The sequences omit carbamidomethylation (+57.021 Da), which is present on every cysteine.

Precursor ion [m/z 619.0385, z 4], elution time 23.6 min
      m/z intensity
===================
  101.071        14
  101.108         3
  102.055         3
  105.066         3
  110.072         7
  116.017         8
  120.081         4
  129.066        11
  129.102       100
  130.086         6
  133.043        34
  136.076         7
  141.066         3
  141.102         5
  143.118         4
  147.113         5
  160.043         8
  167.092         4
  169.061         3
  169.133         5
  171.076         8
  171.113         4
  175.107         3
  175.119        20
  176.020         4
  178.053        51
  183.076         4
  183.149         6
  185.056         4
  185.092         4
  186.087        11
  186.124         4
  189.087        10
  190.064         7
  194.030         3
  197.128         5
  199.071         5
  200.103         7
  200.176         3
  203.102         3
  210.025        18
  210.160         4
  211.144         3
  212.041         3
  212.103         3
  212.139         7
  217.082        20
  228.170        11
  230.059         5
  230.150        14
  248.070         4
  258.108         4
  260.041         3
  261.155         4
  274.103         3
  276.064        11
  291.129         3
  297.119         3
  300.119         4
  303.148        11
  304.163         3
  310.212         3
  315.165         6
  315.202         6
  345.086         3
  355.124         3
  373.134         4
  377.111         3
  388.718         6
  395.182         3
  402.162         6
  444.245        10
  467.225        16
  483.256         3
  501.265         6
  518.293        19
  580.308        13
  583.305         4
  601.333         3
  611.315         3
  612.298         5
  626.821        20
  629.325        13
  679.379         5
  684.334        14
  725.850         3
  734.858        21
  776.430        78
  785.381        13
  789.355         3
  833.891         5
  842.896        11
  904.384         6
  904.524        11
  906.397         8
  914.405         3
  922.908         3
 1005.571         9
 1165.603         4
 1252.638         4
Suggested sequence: KVSEGQCDTTDSCTKPVIYER
ID confidence: high, 99%
PTMs: only the fixed ones
Mass error: -0.5 ppm
Bond coverage: 19 of 20
Organism: Macrostomum lignano
Identified fragments: imm Q = 101.071, a1 = 101.108, imm E = 102.055, imm C(cam) = 133.043, imm Y = 136.076, PV-CO internal = 169.133, TT-CO internal = 175.107, y1 = 175.119, TT-H2O internal = 185.092, GQ internal = 186.087, SE-CO internal = 189.087, PV internal = 197.128, SE-H2O internal = 199.071, a2 = 200.176, TT internal = 203.102, b2-H2O = 210.160, b2-NH3 = 211.144, TK-H2O internal = 212.139, SE internal = 217.082, b2 = 228.170, SC-H2O internal = 230.059, TK internal = 230.150, SC internal = 248.070, SEG internal = 274.103, CD internal = 276.064, y2 = 304.163, PVI internal = 310.212, b6 2+ = 315.165, b3 = 315.202, CDT internal = 377.111, y6 2+ = 388.718, b7 2+ = 395.182, SEGQ internal = 402.162, b4 = 444.245, y3 = 467.225, b5-H2O = 483.256, b5 = 501.265, y4 = 580.308, y9 2+ = 583.305, a6 = 601.333, b6-H2O = 611.315, b6-NH3 = 612.298, y10 2+ = 626.821, b6 = 629.325, y5 = 679.379, y11 2+ = 684.334, y12-H2O 2+ = 725.850, y12 2+ = 734.858, y6 = 776.430, y13 2+ = 785.381, b7 = 789.355, y14-H2O 2+ = 833.891, y14 2+ = 842.896, b8 = 904.384, y7 = 904.524, y15-NH3 2+ = 914.405, y15 2+ = 922.908, y8 = 1005.571, y9 = 1165.603, y10 = 1252.638

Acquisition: Derived from Macrostomum lignano. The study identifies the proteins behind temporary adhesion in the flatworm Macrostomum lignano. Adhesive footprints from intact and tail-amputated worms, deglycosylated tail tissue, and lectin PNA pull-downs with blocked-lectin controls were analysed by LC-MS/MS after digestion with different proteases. The digest was prepared with trypsin. MS2 spectra: HCD, acquired on Q Exactive.